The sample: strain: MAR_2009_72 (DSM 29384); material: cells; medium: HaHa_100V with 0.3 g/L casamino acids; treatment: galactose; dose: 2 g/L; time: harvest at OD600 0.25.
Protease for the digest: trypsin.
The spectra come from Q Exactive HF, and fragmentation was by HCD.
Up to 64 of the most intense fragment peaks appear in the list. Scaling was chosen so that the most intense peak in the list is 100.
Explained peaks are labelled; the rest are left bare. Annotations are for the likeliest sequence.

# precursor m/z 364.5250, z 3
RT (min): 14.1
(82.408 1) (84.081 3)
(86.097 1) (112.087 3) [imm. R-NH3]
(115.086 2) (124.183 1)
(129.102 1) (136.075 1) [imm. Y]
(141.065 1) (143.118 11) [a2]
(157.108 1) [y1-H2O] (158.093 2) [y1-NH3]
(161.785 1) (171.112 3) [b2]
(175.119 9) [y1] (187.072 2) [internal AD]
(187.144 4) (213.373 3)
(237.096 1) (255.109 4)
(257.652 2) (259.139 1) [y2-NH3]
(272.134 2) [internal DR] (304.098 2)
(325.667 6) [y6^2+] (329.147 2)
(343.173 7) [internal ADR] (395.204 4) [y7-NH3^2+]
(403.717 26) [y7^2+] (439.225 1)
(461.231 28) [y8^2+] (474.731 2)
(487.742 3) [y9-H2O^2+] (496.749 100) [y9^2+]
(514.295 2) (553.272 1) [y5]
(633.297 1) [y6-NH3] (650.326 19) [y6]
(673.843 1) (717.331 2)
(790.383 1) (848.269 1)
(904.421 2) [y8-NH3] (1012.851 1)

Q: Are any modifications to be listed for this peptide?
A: None to report.

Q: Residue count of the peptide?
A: The peptide is 10 residues long.

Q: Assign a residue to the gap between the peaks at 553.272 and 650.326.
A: Spacing 97.054 -> proline (P), residue mass 97.053.

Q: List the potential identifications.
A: VADRPGGYTR (confidence 99%)

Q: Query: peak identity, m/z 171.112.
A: m/z 171.112 is due to b2, that is, the first 2 residues (VA), charge 1+.

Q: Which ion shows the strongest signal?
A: The m/z 496.749 peak is y9^2+, meaning the last 9 residues (ADRPGGYTR), charge 2+.